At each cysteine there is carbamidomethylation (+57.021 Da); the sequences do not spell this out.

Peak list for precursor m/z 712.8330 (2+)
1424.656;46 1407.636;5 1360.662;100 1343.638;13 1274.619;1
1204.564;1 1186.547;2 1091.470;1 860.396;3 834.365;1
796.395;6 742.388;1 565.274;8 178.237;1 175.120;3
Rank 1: RLQEAM[+15.9949]DFNER
Est. probability: 60%
Observed mass: 1423.651 Da
Peak labels:
- parent, 1424.656
- y(4), 565.274
- b(7)-CH4SO, 796.395
- b(7), 860.396
- y(1), 175.120
- b(10)-CH4SO, 1186.547
- y(9)-CH4SO, 1091.470
- y(10)-CH4SO, 1204.564

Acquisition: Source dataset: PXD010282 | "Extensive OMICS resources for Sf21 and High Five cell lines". Species listed for the study: Spodoptera frugiperda and Trichoplusia ni. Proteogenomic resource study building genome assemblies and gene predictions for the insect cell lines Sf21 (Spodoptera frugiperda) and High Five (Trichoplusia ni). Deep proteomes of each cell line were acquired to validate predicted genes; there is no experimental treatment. Digestion was done with trypsin. These are deconvoluted peaks, so an ion of higher charge, the precursor included, can appear at its 1+ m/z.